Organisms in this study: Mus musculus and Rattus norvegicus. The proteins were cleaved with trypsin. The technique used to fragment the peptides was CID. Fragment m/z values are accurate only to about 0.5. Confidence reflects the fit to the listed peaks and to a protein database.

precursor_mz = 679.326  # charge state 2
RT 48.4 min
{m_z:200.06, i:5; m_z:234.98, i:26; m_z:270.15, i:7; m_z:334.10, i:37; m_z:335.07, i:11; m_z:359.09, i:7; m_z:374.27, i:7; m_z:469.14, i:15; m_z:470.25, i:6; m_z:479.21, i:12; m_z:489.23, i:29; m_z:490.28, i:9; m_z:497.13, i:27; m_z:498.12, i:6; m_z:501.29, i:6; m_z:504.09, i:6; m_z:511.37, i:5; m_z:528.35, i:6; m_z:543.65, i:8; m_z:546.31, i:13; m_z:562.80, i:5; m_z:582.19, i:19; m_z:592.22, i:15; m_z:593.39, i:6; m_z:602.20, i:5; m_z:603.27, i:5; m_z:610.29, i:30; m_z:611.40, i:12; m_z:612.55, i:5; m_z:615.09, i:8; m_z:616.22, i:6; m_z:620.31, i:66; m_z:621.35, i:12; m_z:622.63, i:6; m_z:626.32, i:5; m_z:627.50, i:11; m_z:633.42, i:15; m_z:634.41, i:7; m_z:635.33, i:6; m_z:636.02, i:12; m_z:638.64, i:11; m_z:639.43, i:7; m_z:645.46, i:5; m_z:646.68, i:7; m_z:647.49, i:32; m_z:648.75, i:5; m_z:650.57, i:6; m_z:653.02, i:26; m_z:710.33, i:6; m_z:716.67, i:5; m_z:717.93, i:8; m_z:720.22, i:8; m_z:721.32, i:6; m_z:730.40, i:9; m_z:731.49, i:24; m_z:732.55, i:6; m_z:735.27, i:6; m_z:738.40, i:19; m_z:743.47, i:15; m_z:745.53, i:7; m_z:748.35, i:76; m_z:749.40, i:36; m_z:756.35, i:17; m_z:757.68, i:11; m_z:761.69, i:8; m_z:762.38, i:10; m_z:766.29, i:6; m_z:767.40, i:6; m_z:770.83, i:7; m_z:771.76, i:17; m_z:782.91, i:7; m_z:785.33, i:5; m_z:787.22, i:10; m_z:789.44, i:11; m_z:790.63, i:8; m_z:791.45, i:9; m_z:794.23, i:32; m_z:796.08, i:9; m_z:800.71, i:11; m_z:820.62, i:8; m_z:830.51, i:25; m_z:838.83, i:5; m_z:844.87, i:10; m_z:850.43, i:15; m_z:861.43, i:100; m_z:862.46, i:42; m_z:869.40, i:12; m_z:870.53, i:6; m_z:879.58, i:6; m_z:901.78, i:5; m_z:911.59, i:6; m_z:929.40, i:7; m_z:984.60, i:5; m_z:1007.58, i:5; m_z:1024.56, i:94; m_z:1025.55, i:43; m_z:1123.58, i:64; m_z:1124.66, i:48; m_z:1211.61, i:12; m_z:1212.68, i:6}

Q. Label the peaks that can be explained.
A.
234.98 → b2
334.10 → b3
374.27 → y3
469.14 → a4
479.21 → b4-H2O
489.23 → y4
490.28 → y4 iso1
497.13 → b4
498.12 → b4 iso1
592.22 → b5-H2O
593.39 → b5-H2O iso1
602.20 → y5-H2O
610.29 → b5
611.40 → b5 iso1
620.31 → y5
621.35 → y5 iso1
636.02 → y10^2+
710.33 → a6
738.40 → b6
748.35 → y6
749.40 → y6 iso1
861.43 → y7
862.46 → y7 iso1
869.40 → b7
870.53 → b7 iso1
1024.56 → y8
1025.55 → y8 iso1
1123.58 → y9
1124.66 → y9 iso1
1211.61 → b10
1212.68 → b10 iso1

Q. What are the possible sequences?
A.
1) SM(ox)VYLQMDNLK [firm]